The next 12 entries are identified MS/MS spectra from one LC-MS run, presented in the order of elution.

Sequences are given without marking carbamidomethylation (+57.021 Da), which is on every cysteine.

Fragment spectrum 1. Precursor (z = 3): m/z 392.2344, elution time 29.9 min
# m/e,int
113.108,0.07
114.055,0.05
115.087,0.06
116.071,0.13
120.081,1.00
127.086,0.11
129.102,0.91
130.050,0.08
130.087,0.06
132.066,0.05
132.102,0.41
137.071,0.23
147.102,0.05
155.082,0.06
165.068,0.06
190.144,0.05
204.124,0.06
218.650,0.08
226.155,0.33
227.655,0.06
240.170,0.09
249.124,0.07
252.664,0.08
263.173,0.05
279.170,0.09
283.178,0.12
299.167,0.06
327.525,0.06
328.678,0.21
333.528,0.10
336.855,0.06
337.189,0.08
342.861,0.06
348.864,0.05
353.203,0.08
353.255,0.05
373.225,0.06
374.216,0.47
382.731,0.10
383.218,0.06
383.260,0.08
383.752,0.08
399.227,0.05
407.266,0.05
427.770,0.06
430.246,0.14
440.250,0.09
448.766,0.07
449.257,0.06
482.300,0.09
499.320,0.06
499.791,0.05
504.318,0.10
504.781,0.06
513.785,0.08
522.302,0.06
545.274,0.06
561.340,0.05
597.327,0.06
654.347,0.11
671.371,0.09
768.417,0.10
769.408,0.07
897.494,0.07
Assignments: 132.102 y1, 279.170 y2, 407.266 y3, 504.318 y4, 252.664 y4++, 561.340 y5, 129.102 b2++, 499.320 b4, 671.371 b6, 768.417 b7, 448.766 b8++, 522.302 b9++, 240.170 b2-NH3, 353.255 b3-NH3, 482.300 b4-NH3, 597.327 b5-NH3, 299.167 b5-NH3++, 654.347 b6-NH3, 440.250 b8-NH3++, 513.785 b9-NH3++, 127.086 int GP-CO, 155.082 int GP, 226.155 int PK, 283.178 int GPK, 373.225 int PKF, 430.246 int GPKF, 120.081 imm F
Best match: KKLEDGPKFL
Probability: 99%
Monoisotopic mass: 1173.6758 Da
Precursor error: +4.8 ppm
Precursor neutral mass: 1173.681 Da

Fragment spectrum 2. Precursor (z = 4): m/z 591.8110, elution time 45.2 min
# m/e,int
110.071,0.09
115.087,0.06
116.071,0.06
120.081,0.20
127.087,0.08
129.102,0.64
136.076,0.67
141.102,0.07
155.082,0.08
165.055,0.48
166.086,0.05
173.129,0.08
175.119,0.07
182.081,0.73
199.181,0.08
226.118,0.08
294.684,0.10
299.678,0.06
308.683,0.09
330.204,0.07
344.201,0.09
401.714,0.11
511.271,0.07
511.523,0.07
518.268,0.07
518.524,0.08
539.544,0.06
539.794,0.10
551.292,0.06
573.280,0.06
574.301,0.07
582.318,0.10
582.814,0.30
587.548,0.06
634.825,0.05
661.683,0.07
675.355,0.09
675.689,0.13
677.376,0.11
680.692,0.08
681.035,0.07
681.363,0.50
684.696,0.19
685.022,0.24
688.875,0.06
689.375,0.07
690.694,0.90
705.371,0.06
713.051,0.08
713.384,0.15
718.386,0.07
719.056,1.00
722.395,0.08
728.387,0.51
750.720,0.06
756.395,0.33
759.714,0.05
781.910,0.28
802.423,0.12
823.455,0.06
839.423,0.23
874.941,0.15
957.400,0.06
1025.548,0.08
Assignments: 182.081 y1, 688.875 y12++, 781.910 y14++, 839.423 y15++, 874.941 y16++, 675.355 y18+++, 756.395 y20+++, 308.683 b5++, 344.201 b6++, 802.423 b7, 401.714 b7++, 661.683 b18+++, 690.694 b19+++, 728.387 b20+++, 299.678 b5-H2O++, 127.087 int PG-CO, 155.082 int PG, 120.081 imm F, 136.076 imm Y, 675.689 y18+++ isotope, 689.375 y12++ isotope
Best match: PSRKFADGEVVRGRWPGSSLY
Probability: 90%
Monoisotopic mass: 2363.2135 Da
Precursor error: +0.6 ppm
Precursor neutral mass: 2363.215 Da

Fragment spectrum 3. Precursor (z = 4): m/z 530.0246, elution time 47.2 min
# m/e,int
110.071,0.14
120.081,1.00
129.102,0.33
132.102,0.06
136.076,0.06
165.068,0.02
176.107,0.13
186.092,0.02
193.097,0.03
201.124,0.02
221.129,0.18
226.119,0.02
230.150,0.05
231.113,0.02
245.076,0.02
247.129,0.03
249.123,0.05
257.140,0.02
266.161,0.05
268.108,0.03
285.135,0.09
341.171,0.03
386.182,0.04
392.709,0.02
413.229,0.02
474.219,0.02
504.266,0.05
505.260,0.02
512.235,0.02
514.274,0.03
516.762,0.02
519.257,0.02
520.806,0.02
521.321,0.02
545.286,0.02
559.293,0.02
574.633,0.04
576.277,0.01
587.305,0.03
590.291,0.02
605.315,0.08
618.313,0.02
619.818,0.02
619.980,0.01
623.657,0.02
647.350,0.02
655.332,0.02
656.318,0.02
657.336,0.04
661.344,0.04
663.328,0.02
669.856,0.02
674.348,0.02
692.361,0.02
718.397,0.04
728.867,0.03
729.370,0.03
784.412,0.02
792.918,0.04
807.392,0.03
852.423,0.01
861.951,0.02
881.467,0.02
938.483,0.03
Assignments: 132.102 y1, 247.129 y2, 504.266 y4, 605.315 y5, 718.397 y6, 881.467 y7, 938.483 y8, 619.818 y11++, 655.332 y12++, 728.867 y13++, 792.918 y14++, 574.633 y15+++, 623.657 y16+++, 657.336 y17+++, 249.123 b2, 661.344 b5, 587.305 y5-H2O, 784.412 y14-NH3++, 231.113 b2-H2O, 221.129 a2, 230.150 int TK, 245.076 int ED, 257.140 int FH-CO, 266.161 int HK, 285.135 int FH, 386.182 int TFH, 413.229 int FHK, 474.219 int TKED, 514.274 int TFHK, 110.071 imm H, 120.081 imm F, 136.076 imm Y, 729.370 y13++ isotope
Best match: FTFHKFAGDKGYLTKEDL
Probability: 99%
Monoisotopic mass: 2116.0629 Da
Precursor error: +3.0 ppm
Precursor neutral mass: 2116.069 Da

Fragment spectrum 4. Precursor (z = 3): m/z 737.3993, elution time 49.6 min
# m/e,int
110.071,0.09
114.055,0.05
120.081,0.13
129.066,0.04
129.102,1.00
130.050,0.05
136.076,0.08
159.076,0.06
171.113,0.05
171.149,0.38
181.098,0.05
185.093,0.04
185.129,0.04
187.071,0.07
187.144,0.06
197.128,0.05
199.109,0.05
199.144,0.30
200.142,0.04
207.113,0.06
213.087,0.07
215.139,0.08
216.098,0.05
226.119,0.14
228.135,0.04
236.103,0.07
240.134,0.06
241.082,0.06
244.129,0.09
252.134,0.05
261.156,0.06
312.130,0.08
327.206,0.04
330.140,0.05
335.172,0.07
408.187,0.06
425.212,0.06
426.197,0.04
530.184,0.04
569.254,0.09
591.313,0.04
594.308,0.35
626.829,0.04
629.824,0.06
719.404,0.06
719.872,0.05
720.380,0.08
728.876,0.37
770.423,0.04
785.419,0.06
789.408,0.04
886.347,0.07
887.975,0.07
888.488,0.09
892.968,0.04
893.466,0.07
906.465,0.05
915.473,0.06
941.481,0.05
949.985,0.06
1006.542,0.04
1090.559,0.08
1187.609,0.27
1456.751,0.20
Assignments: 906.465 y7, 1090.559 y9, 1187.609 y10, 594.308 y10++, 629.824 y11++, 1456.751 y13, 728.876 y13++, 785.419 y14++, 892.968 y17++, 949.985 y18++, 199.144 b2, 719.872 y13-H2O++, 941.481 y18-NH3++, 171.149 a2, 216.098 int GGT, 327.206 int VLN, 330.140 int NGGT, 110.071 imm H, 720.380 y13-H2O++ isotope, 893.466 y17++ isotope
Best match: VVLNGGTIPTAPPSHTGRHLW
Probability: 90%
Monoisotopic mass: 2209.1756 Da
Precursor error: +0.2 ppm
Precursor neutral mass: 2209.176 Da

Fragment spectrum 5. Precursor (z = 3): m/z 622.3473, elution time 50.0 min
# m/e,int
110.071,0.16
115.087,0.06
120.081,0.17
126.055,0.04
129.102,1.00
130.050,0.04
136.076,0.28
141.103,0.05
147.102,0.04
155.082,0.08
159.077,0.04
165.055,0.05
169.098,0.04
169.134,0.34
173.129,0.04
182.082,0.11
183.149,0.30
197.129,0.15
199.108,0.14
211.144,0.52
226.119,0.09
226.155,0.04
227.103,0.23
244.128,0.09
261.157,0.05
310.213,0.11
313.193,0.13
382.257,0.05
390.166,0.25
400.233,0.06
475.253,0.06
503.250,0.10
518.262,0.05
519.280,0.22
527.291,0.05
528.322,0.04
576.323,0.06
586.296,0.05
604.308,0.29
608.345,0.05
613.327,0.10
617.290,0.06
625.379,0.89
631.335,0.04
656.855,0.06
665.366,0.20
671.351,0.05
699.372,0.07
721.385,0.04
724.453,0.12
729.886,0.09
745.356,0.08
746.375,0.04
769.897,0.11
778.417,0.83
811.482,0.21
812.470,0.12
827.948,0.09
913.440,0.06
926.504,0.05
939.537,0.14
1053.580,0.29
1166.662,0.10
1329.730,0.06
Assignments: 244.128 y3, 400.233 y4, 528.322 y5, 625.379 y6, 313.193 y6++, 724.453 y7, 811.482 y8, 939.537 y9, 1053.580 y10, 527.291 y10++, 1166.662 y11, 1329.730 y12, 665.366 y12++, 729.886 y13++, 778.417 y14++, 519.280 y14+++, 827.948 y15++, 211.144 b2, 310.213 b3, 699.372 b6, 926.504 b8, 226.119 y3-H2O, 608.345 y6-NH3, 656.855 y12-NH3++, 721.385 y13-NH3++, 769.897 y14-NH3++, 183.149 a2, 141.103 int PA-CO, 169.098 int PA, 169.134 int PV-CO, 197.129 int PV, 199.108 int PE-CO, 226.155 int PK, 227.103 int PE, 382.257 int PKR, 390.166 int PEY, 503.250 int PEYI, 617.290 int PEYIN, 745.356 int PEYINQ, 136.076 imm Y
Best match: LPVPEYINQSVPKRPAG
Probability: 99%
Monoisotopic mass: 1864.0207 Da
Precursor error: -0.3 ppm
Precursor neutral mass: 1864.020 Da

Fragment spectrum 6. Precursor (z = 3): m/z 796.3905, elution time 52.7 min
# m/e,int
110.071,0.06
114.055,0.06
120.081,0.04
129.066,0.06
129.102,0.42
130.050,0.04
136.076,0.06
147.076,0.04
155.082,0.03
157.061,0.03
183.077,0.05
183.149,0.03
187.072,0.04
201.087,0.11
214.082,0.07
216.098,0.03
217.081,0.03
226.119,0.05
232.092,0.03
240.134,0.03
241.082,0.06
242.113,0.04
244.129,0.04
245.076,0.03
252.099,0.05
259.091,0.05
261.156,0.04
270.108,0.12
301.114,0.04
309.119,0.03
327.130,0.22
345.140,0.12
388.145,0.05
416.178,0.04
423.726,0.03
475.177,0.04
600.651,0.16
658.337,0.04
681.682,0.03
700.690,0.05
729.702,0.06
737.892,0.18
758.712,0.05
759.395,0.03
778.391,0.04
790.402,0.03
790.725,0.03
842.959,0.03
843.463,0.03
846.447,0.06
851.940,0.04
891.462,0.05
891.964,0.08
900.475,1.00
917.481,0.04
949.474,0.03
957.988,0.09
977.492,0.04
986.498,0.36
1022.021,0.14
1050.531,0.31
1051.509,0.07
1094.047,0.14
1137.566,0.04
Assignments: 846.447 y7, 423.726 y7++, 917.481 y8, 737.892 y13++, 851.940 y15++, 900.475 y16++, 957.988 y17++, 986.498 y18++, 1022.021 y19++, 1050.531 y20++, 700.690 y20+++, 1094.047 y21++, 729.702 y21+++, 1137.566 y22++, 758.712 y22+++, 114.055 b1, 201.087 b2, 345.140 b4, 416.178 b5, 891.462 y16-H2O++, 891.964 y16-NH3++, 949.474 y17-NH3++, 977.492 y18-H2O++, 183.077 b2-H2O, 270.108 b3-H2O, 327.130 b4-H2O, 129.066 int GA, 187.072 int GE, 214.082 int SSG-H2O, 216.098 int SGA, 232.092 int SSG, 301.114 int GAGD, 120.081 imm F
Best match: [+42.0106]-ASSGAGDPLDSKRGEAPFAQRID
Probability: 99%
Monoisotopic mass: 2386.1513 Da
Precursor error: -0.7 ppm
Precursor neutral mass: 2386.150 Da

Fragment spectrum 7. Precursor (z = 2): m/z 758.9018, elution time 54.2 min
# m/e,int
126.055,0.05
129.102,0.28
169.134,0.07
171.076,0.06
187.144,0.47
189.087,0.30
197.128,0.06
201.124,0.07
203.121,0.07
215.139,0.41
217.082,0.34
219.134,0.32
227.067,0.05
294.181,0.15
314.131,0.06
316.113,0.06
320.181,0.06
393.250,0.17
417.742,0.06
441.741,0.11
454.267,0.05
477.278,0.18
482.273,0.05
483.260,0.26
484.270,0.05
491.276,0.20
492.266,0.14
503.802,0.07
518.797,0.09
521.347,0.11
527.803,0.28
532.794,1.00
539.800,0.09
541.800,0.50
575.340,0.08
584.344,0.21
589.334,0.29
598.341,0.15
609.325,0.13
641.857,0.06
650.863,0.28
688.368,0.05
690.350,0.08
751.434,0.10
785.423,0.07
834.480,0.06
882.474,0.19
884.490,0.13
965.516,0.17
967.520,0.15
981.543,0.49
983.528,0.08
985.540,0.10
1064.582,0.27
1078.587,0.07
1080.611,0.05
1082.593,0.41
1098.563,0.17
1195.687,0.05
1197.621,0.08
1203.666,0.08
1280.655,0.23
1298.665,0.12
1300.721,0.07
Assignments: 219.134 y2, 320.181 y3, 1203.666 y11, 1300.721 y12, 650.863 y12++, 217.082 b2, 314.131 b3, 609.325 b6, 967.520 b9, 1197.621 b11, 1298.665 b12, 201.124 y2-H2O, 641.857 y12-H2O++, 1280.655 b12-H2O, 189.087 a2, 294.181 int PPV, 393.250 int PPVV, 521.347 int PPVVK
Best match: SEPPVVKTEMVTIS
Probability: 99%
Monoisotopic mass: 1515.7854 Da
Precursor error: +2.4 ppm
Precursor neutral mass: 1515.789 Da

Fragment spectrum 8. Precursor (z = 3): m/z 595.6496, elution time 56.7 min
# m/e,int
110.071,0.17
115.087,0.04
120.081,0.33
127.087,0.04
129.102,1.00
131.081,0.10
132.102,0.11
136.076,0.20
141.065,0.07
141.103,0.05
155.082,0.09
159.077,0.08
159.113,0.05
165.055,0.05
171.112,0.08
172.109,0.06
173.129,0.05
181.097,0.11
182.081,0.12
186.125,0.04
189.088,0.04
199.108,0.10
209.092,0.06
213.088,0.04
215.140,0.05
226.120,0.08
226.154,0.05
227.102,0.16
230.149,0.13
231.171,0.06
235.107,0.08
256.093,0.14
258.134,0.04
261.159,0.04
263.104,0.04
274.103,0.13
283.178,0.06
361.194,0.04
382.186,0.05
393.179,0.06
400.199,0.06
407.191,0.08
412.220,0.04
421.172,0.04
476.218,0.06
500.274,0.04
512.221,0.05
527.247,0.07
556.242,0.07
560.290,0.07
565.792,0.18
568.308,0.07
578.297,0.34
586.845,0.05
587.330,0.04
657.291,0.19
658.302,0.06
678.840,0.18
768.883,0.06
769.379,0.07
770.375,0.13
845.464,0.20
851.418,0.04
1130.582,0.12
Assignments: 132.102 y1, 231.171 y2, 171.112 b2, 845.464 b8, 500.274 b10++, 1130.582 b11, 565.792 b11++, 678.840 b13++, 768.883 b15-H2O++, 769.379 b15-NH3++, 512.221 int PGMPE, 120.081 imm F
Best match: LGFKRGADPGMPEPTVL
Probability: 90%
Monoisotopic mass: 1783.9291 Da
Precursor error: -1.2 ppm
Precursor neutral mass: 1783.927 Da

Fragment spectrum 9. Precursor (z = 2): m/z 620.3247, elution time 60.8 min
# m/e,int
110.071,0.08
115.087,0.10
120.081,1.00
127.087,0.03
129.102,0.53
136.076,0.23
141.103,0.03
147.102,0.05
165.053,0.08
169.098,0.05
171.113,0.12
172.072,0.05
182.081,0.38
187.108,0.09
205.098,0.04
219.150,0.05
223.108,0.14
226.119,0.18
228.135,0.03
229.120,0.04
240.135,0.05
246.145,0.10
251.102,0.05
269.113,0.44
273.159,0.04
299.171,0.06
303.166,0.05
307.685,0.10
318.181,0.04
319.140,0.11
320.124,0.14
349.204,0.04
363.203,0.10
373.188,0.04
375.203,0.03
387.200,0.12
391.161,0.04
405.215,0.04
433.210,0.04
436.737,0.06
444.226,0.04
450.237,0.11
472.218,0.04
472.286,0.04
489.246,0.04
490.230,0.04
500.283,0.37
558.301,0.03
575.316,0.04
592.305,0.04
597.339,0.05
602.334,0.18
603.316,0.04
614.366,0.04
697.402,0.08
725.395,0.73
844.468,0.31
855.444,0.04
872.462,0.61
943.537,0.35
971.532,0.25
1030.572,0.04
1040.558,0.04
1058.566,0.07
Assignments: 182.081 y1, 269.113 y2, 387.200 b3, 500.283 b4, 597.339 b5, 299.171 b5++, 725.395 b6, 363.203 b6++, 872.462 b7, 436.737 b7++, 971.532 b8, 1058.566 b9, 251.102 y2-H2O, 855.444 b7-NH3, 1040.558 b9-H2O, 472.286 a4, 697.402 a6, 844.468 a7, 943.537 a8, 1030.572 a9, 169.098 int VS-H2O, 187.108 int VS, 226.119 int PQ, 373.188 int PQF, 375.203 int QFV, 120.081 imm F, 136.076 imm Y
Best match: RTELPQFVSY
Probability: 99%
Monoisotopic mass: 1238.6295 Da
Precursor error: +4.3 ppm
Precursor neutral mass: 1238.635 Da

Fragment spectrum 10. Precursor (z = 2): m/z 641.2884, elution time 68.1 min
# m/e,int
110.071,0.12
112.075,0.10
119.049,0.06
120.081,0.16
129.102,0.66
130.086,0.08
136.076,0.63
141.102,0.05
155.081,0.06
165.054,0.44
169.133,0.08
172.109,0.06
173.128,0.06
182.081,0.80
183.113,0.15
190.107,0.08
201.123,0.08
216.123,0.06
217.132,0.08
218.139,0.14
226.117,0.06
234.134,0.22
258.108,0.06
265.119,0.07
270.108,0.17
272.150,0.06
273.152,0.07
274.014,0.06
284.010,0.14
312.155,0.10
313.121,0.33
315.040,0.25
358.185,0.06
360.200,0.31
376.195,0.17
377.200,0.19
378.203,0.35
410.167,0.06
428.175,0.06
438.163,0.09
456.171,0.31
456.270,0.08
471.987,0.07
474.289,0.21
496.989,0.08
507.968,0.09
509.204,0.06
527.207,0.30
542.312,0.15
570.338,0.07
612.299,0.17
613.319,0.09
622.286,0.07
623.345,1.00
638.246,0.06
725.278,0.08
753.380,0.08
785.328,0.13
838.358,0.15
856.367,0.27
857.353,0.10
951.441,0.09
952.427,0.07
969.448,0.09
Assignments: 182.081 y1, 313.121 y2, 201.123 b2, 785.328 b8, 856.367 b9, 969.448 b10, 183.113 b2-H2O, 312.155 b3-H2O, 838.358 b9-H2O, 951.441 b10-H2O, 173.128 a2, 258.108 int GEA, 270.108 int PGD, 456.171 int PGDGE, 527.207 int PGDGEA, 136.076 imm Y
Best match: LSEPGDGEALMY
Probability: 90%
Monoisotopic mass: 1280.5595 Da
Precursor error: +2.2 ppm
Precursor neutral mass: 1280.562 Da

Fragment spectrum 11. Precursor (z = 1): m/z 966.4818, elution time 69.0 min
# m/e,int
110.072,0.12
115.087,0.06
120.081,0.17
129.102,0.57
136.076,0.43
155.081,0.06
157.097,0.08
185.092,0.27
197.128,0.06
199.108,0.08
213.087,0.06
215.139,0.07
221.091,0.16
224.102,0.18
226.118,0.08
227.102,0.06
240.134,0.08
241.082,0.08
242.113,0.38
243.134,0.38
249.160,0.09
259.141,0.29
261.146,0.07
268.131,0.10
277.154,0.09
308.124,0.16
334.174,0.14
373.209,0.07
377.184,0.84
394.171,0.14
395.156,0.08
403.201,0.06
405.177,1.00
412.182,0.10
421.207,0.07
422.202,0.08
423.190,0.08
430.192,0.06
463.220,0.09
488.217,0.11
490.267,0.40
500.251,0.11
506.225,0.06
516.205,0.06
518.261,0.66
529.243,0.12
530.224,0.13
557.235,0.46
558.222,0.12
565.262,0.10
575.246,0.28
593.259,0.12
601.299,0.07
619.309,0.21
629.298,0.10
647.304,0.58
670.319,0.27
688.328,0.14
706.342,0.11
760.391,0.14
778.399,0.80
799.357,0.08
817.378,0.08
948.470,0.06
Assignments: 261.146 y2, 778.399 y7, 430.192 b5, 593.259 b6, 706.342 b7, 243.134 y2-H2O, 760.391 y7-H2O, 412.182 b5-H2O, 575.246 b6-H2O, 688.328 b7-H2O, 817.378 b8-H2O, 565.262 a6, 948.470 p-H2O, 136.076 imm Y
Best match: STPSGYLEL
Probability: 99%
Monoisotopic mass: 965.4706 Da
Precursor error: +4.1 ppm
Precursor neutral mass: 965.475 Da

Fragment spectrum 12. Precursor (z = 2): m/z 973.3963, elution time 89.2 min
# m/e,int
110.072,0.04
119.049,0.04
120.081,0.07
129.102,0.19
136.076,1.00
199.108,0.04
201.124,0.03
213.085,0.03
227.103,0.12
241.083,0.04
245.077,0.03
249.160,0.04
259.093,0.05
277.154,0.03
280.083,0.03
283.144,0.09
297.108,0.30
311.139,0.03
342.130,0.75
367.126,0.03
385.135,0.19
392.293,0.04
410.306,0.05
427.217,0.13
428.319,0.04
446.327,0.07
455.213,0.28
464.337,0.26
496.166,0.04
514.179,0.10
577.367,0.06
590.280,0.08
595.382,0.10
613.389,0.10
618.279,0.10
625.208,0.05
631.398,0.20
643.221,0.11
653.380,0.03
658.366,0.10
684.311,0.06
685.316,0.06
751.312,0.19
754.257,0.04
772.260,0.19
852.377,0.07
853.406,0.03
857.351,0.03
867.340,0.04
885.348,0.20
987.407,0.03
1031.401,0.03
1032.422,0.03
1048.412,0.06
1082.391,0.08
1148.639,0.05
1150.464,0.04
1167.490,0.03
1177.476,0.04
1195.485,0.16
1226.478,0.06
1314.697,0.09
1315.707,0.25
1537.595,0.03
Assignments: 297.108 y2, 751.312 y6, 311.139 b2, 1082.391 b9, 1195.485 b10, 1177.476 b10-H2O, 283.144 a2, 1167.490 a10, 342.130 int PED, 385.135 int PDGD, 455.213 int LPED, 514.179 int PDGDE, 618.279 int PEDLY, 643.221 int PDGDEE, 120.081 imm F, 136.076 imm Y
Best match: YFPDGDEEELPEDLYD
Probability: 90%
Monoisotopic mass: 1944.7789 Da
Precursor error: -0.4 ppm
Precursor neutral mass: 1944.778 Da

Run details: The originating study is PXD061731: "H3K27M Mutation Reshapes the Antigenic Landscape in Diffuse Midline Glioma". Source organism: Homo sapiens. The study asks how the H3K27M histone mutation shapes HLA class I peptide presentation in paediatric diffuse midline glioma. Patient-derived H3K27M-mutant cell lines and isogenic lines with the mutant allele knocked out were profiled by immunopeptidomics, basal and after IFN-gamma stimulation. This subset holds the untreated BT245 parental and knockout samples, each as two acetonitrile fraction pools. Sample conditions: strain: BT245; material: cells; genotype: H3K27M knockout (mutant H3F3A allele disrupted); health: diffuse midline glioma, H3K27-altered; treatment: untreated; medium: tumour stem medium; extract: HLA class I immunoprecipitation (W6/32). Enzyme field: none; sample not digested. Instrument used: Orbitrap Exploris 480. Fragmentation used: HCD.